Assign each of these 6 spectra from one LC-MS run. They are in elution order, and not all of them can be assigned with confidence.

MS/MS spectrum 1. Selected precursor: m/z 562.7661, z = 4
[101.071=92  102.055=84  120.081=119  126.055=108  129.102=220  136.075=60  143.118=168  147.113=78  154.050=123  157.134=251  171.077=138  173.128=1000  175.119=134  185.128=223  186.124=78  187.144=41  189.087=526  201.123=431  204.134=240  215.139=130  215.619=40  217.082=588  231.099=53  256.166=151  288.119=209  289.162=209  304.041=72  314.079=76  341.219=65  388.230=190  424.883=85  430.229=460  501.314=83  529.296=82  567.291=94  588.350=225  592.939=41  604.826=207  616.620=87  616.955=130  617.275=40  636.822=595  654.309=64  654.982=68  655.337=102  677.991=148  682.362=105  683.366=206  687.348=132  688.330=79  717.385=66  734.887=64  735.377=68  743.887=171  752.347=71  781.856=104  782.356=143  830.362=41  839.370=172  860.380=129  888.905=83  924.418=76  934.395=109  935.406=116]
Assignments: [(147.113, "y1 +K"), (204.134, "y2 +G"), (430.229, "y4 +PE"), (215.619, "y4 2+"), (529.296, "y5 +V"), (781.856, "y16 2+"), (839.370, "y17 2+ +D"), (888.905, "y18 2+ +V"), (592.939, "y18 3+"), (924.418, "y19 2+ +A"), (616.620, "y19 3+"), (654.309, "y20 3+ +L"), (677.991, "y21 3+ +A"), (217.082, "b2 +SE"), (288.119, "b3 +A"), (860.380, "b18 2+"), (129.102, "y1-H2O"), (186.124, "y2-H2O"), (830.362, "y17-H2O 2+"), (189.087, "a2"), (256.166, "int. ALA"), (101.071, "imm. Q"), (102.055, "imm. E"), (616.955, "y19 3+ isotope"), (782.356, "y16 2+ isotope")]
Assignment: SEALAVDGAGKPGAEEAQVPEGK and a calcium ion in place of two protons (+37.947 Da), position not fixed by the fragments
P(correct): 0.40
Runners-up: none of these (0.60)
Neutral mass: 2247.035 Da

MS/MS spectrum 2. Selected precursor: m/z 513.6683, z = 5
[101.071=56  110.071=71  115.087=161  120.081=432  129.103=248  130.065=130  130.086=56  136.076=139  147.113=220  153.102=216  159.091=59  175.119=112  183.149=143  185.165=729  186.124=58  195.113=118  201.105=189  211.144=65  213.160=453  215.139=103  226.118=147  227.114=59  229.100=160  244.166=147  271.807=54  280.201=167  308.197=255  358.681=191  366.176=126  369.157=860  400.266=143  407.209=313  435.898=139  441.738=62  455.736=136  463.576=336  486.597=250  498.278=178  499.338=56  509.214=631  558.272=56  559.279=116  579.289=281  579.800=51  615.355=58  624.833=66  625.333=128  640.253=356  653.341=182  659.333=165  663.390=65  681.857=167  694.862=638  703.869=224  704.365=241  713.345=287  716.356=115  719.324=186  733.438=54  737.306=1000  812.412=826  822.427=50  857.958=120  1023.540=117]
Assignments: [(175.119, "y1 +R"), (509.214, "y4 +SC(cam)S"), (640.253, "y5 +M"), (737.306, "y6 +P"), (369.157, "y6 2+"), (579.289, "y10 2+"), (659.333, "b5"), (716.356, "b6 +G"), (358.681, "b6 2+"), (407.209, "b7 2+ +P"), (271.807, "b7 3+"), (455.736, "b8 2+ +P"), (1023.540, "b9 +L"), (624.833, "b11 2+ +PQ"), (653.341, "b12 2+ +G"), (435.898, "b12 3+"), (703.869, "b13 2+ +T"), (713.345, "y13-H2O 2+"), (694.862, "b13-H2O 2+"), (183.149, "int. PL-CO"), (195.113, "int. PP"), (201.105, "int. PM-CO"), (211.144, "int. PL"), (226.118, "int. PQ"), (229.100, "int. PM"), (308.197, "int. PPL"), (366.176, "int. DHL"), (101.071, "imm. Q"), (110.071, "imm. H"), (625.333, "b11 2+ isotope"), (704.365, "b13 2+ isotope")]
Assignment: RDHLHGPPLPQGTPPLLPMSC(cam)SR via the M+1 peak
P(correct): 0.99
Backbone bonds with an ion: 12 of 22
Neutral mass: 2563.305 Da (M+1 peak)

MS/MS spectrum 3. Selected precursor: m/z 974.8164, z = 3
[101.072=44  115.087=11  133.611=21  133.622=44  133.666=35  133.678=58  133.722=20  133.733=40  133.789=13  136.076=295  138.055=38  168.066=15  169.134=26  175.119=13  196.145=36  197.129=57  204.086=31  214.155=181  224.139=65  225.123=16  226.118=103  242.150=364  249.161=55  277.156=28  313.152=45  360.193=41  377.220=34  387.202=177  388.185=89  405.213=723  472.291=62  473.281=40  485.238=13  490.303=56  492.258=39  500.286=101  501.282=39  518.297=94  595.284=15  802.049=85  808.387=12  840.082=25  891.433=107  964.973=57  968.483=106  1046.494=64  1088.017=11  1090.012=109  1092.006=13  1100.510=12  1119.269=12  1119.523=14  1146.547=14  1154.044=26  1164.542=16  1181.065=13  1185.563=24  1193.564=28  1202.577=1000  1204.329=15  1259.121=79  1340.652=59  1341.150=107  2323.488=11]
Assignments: [(175.119, "y1 +R"), (492.258, "y4 +PGY"), (808.387, "y6 +C(cam)R"), (1100.510, "y8 +YE"), (891.433, "y15 2+"), (964.973, "y16 2+ +F"), (1046.494, "y17 2+ +Y"), (1090.012, "y18 2+ +S"), (1154.044, "y19 2+ +Q"), (1202.577, "y20 2+ +P"), (1259.121, "y21 2+ +I"), (1340.652, "y22 2+ +Y"), (242.150, "b2 +QL"), (405.213, "b3 +Y"), (518.297, "b4 +I"), (1193.564, "y20-H2O 2+"), (224.139, "b2-H2O"), (225.123, "b2-NH3"), (387.202, "b3-H2O"), (388.185, "b3-NH3"), (500.286, "b4-H2O"), (101.072, "a1"), (214.155, "a2"), (377.220, "a3"), (490.303, "a4"), (968.483, "precursor-H2O 3+"), (169.134, "int. PV-CO"), (197.129, "int. PV"), (226.118, "int. PQ"), (249.161, "int. LY-CO"), (277.156, "int. LY"), (313.152, "int. PQS"), (136.076, "imm. Y"), (1341.150, "y22 2+ isotope")]
Assignment: QLYIPQSYFPVGTVVEYEC(cam)RPGYR via the M+1 peak
P(correct): 0.99
Backbone bonds with an ion: 12 of 23
Neutral mass: 2921.427 Da (M+1 peak)

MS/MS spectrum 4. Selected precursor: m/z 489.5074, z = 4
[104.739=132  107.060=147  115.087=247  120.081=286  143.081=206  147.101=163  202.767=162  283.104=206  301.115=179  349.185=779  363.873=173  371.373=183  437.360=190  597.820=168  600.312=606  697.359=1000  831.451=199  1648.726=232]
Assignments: [(600.312, "y5"), (697.359, "y6 +P"), (349.185, "y6 2+"), (143.081, "b2 +AA"), (115.087, "a2"), (301.115, "int. QGD"), (120.081, "imm. F")]
Assignment: AALEGFLAALQGDPPQAER via the M+1 peak
P(correct): 0.60
Runners-up: none of these (0.40)
Neutral mass: 1954.000 Da (M+1 peak)

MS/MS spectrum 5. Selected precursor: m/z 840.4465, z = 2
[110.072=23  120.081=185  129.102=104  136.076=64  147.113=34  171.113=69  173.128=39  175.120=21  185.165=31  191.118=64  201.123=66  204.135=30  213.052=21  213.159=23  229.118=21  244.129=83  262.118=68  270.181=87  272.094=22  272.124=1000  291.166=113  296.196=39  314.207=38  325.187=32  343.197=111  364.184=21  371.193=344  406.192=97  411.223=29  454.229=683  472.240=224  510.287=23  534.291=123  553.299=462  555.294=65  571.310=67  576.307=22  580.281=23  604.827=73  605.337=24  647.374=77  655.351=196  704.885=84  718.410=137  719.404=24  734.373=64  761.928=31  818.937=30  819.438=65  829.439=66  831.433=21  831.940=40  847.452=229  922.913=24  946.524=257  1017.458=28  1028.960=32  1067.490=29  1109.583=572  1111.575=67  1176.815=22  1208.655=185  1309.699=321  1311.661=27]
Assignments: [(147.113, "y1 +K"), (204.135, "y2 +G"), (291.166, "y3 +S"), (406.192, "y4 +D"), (534.291, "y5 +K"), (647.374, "y6 +L"), (718.410, "y7 +A"), (847.452, "y8 +E"), (946.524, "y9 +V"), (1109.583, "y10 +Y"), (555.294, "y10 2+"), (1208.655, "y11 +V"), (604.827, "y11 2+"), (1309.699, "y12 +T"), (655.351, "y12 2+"), (704.885, "y13 2+ +V"), (272.124, "b2 +(carb)-DL"), (371.193, "b3 +V"), (472.240, "b4 +T"), (571.310, "b5 +V"), (734.373, "b6 +Y"), (129.102, "y1-H2O"), (829.439, "y8-H2O"), (454.229, "b4-H2O"), (553.299, "b5-H2O"), (244.129, "a2"), (343.197, "a3"), (831.433, "precursor-H2O 2+"), (831.940, "precursor-NH3 2+"), (173.128, "int. VT-CO"), (185.165, "int. LV-CO"), (201.123, "int. VT"), (213.159, "int. LV"), (229.118, "int. VE"), (296.196, "int. LVT-H2O"), (314.207, "int. LVT"), (364.184, "int. TVY"), (136.076, "imm. Y")]
Assignment: (carb)-DLVTVYVEALKDSGK
P(correct): 0.85
Runners-up: none of these (0.15)
Backbone bonds with an ion: 13 of 14
Neutral mass: 1678.878 Da

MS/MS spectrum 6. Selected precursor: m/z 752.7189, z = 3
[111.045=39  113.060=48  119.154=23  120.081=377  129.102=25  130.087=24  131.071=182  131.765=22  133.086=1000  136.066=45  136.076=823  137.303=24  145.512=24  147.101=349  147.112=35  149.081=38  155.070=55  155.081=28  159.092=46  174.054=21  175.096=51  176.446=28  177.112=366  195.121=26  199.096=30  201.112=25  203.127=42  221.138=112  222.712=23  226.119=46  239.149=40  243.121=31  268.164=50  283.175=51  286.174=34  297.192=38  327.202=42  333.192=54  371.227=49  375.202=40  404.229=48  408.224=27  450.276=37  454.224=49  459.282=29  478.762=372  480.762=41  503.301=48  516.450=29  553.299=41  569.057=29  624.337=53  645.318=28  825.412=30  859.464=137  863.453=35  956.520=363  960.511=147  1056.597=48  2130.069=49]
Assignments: [(147.112, "y1 +K"), (333.192, "y2 +W"), (404.229, "y3 +A"), (503.301, "y4 +V"), (859.464, "y8"), (956.520, "y9 +P"), (478.762, "y9 2+"), (286.174, "b3 +ATL"), (129.102, "y1-H2O"), (130.087, "y1-NH3"), (155.081, "b2-H2O"), (268.164, "b3-H2O"), (226.119, "int. PGA"), (553.299, "int. PGAVEV"), (120.081, "imm. F"), (136.076, "imm. Y"), (159.092, "imm. W")]
Assignment: ATLVC(cam)QISDFYPGAVEVAWK via the M+2 peak
P(correct): 0.90
Backbone bonds with an ion: 7 of 19
Neutral mass: 2255.135 Da (M+2 peak)

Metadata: The sample originates from Macaca mulatta. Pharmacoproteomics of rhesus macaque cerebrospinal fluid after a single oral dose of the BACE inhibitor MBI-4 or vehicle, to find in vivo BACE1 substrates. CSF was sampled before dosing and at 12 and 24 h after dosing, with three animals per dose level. Recorded for this sample: material: cerebrospinal fluid. Proteolysis: trypsin. Fragmentation was carried out by HCD, with Q Exactive as the instrument.